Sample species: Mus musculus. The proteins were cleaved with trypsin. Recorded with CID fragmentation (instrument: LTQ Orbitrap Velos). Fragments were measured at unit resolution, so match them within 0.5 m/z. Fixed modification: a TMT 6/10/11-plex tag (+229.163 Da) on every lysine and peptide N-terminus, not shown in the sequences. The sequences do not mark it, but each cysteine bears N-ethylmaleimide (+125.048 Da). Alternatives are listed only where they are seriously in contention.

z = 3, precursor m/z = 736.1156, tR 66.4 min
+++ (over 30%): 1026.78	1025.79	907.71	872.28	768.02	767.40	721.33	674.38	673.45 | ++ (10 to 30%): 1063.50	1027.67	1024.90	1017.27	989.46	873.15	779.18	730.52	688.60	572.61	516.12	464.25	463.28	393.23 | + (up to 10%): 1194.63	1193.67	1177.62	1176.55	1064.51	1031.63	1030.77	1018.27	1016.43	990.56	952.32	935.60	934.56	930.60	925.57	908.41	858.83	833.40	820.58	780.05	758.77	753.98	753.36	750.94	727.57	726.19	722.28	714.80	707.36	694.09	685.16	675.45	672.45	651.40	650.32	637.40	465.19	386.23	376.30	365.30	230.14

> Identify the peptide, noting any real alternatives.
YAWGLNELKPISK, 99%

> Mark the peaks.
365.30 a1 | 376.30 y1 | 393.23 b1 | 463.28 y2 | 464.25 b2 | 465.19 b2 13C | 516.12 y5^2 | 572.61 y6^2 | 650.32 b3 | 651.40 b3 13C | 673.45 y4 | 674.38 y4 13C | 694.09 y8^2 | 707.36 b4 | 767.40 b9^2 | 779.18 y10^2 | 820.58 b5 | 872.28 y11^2 | 907.71 y12^2 | 934.56 b6 | 1030.77 y5 | 1031.63 y5 13C | 1063.50 b7 | 1064.51 b7 13C | 1176.55 b8 | 1177.62 b8 13C

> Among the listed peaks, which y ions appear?
y1, y2, y4, y5, y6, y8, y10, y11 and y12.

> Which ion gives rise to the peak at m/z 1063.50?
m/z 1063.50 is due to b7, that is, the first 7 residues (YAWGLNE), charge 1+.

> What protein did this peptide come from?
Mannosyl-oligosaccharide 1,2-alpha-mannosidase IA (Man1a1, P45700), residues 215 to 227; it is shared, with other genes numbering 1.